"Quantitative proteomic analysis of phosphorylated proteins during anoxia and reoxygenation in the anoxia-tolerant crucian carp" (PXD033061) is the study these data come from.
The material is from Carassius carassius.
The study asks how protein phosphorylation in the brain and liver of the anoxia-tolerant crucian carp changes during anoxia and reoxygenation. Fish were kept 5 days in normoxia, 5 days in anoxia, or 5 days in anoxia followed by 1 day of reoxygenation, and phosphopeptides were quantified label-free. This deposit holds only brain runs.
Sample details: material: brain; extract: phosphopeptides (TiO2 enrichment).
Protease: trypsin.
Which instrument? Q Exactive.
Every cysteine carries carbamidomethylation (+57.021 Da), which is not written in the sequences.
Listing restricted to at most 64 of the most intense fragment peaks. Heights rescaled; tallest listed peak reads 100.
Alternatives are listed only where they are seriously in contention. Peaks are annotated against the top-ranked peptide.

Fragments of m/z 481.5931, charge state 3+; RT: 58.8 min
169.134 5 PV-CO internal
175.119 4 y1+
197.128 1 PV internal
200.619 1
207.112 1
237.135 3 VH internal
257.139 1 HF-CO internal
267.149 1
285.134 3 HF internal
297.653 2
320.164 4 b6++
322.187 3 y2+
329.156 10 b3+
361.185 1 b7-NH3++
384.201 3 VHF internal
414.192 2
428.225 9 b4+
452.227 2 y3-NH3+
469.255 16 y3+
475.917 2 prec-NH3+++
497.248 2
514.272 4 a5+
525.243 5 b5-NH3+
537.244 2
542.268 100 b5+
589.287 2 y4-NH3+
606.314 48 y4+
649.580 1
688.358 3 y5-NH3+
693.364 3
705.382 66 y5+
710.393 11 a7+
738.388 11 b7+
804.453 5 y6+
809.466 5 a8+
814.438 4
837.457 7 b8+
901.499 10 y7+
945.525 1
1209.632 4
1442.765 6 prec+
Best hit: RGDVNPVVHFFR
Reliability: very strong, 99%
Close rivals: none
Modified residues: none; Formula: C66H99N21O16; Theoretical neutral mass: 1441.7579 Da; Intensity explained: 93%; Backbone bonds with an ion: 9 of 11; From protein: Myelin basic protein (mbpa, A0A6P6RKG4); Observed mass: 1441.757 Da